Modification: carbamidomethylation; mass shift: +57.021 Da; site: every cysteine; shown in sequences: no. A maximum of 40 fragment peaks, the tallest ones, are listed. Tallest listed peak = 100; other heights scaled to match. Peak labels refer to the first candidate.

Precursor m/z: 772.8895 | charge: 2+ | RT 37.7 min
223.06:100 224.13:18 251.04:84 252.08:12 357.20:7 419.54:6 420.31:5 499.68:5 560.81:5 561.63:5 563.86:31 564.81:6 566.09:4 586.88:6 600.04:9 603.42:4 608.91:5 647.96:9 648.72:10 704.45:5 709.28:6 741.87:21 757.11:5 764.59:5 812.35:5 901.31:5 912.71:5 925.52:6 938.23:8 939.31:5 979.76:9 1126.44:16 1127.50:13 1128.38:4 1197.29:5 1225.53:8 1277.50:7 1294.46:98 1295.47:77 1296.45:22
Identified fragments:
357.20: y3
600.04: y5
901.31: y8
1126.44: y10
563.86: y10^2
1197.29: y11
1294.46: y12
647.96: y12^2
704.45: y13^2
251.04: b2
1277.50: y12-NH3
223.06: a2
1127.50: y10+i
1295.47: y12+i
Possible identities:
  HIPAPQGDENEPLK [confident]
Mods: none
Monoisotopic mass: 1543.7631 Da
Mass error: +0.9 ppm
Intensity explained: 70%
Bonds covered: 7 of 13
From protein: Elongation factor 4 (lepA, D6GR22)
Position in protein: 182-195
Observed mass: 1543.764 Da
Order not shown by the fragments: P5-Q6, G7-E9, N10-E11, P12-K14

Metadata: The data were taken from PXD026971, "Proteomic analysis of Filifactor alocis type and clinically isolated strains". Species sampled: Filifactor alocis. Recorded for this sample: material: cells; medium: fastidious anaerobe agar; time: 3 days; extract: tryptic digest (PreOmics iST). Digest: trypsin. These are HCD spectra acquired on Orbitrap Fusion. Low-resolution MS/MS; allow 0.5 m/z on fragment masses.